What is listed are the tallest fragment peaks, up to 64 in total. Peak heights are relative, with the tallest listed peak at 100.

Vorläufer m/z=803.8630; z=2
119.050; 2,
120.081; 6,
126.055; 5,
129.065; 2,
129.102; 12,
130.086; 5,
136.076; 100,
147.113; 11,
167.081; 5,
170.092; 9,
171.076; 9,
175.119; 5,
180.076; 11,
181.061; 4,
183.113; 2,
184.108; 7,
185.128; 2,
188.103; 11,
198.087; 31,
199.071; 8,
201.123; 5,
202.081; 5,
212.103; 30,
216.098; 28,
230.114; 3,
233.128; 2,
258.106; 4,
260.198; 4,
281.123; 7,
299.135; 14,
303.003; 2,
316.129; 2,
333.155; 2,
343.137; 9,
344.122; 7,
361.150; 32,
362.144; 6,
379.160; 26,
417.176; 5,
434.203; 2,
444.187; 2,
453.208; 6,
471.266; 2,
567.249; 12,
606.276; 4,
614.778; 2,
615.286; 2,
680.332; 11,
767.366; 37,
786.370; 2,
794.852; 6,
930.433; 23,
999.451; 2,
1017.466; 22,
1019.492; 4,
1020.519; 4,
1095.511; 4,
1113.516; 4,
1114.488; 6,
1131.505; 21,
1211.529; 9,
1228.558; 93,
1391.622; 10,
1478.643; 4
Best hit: QSYPNSYSLNRYD, very strong, 99%
Chemical formula: C70H99N19O25
Calculated monoisotopic mass: 1605.7059 Da
Error: +3.4 ppm
Species: Homo sapiens
Stretches of unproven order: R11-D13
Ions assigned:
119.050; 2 unknown,
120.081; 6 unknown,
126.055; 5 unknown,
129.065; 2 unknown,
129.102; 12 unknown,
130.086; 5 unknown,
136.076; 100 imm. Y,
147.113; 11 unknown,
167.081; 5 unknown,
170.092; 9 unknown,
171.076; 9 unknown,
175.119; 5 unknown,
180.076; 11 unknown,
181.061; 4 unknown,
183.113; 2 SL-H2O internal,
184.108; 7 PN-CO internal,
185.128; 2 unknown,
188.103; 11 a2,
198.087; 31 b2-H2O,
199.071; 8 b2-NH3,
201.123; 5 SL internal,
202.081; 5 NS internal,
212.103; 30 PN internal,
216.098; 28 b2,
230.114; 3 unknown,
233.128; 2 unknown,
258.106; 4 unknown,
260.198; 4 unknown,
281.123; 7 PNS-H2O internal,
299.135; 14 PNS internal,
303.003; 2 unknown,
316.129; 2 unknown,
333.155; 2 unknown,
343.137; 9 unknown,
344.122; 7 unknown,
361.150; 32 b3-H2O,
362.144; 6 unknown,
379.160; 26 b3,
417.176; 5 unknown,
434.203; 2 unknown,
444.187; 2 unknown,
453.208; 6 y3,
471.266; 2 SLNR internal,
567.249; 12 y4,
606.276; 4 unknown,
614.778; 2 y10++,
615.286; 2 unknown,
680.332; 11 y5,
767.366; 37 y6,
786.370; 2 unknown,
794.852; 6 precursor-H2O++,
930.433; 23 y7,
999.451; 2 y8-H2O,
1017.466; 22 y8,
1019.492; 4 unknown,
1020.519; 4 unknown,
1095.511; 4 unknown,
1113.516; 4 unknown,
1114.488; 6 y9-NH3,
1131.505; 21 y9,
1211.529; 9 y10-NH3,
1228.558; 93 y10,
1391.622; 10 y11,
1478.643; 4 y12

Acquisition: This one is from Homo sapiens. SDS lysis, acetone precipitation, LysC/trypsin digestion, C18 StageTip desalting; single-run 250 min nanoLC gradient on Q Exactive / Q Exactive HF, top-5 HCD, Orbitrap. Recorded for this sample: material: cell line; strain: JHOS2. Note that fragmentation was by HCD.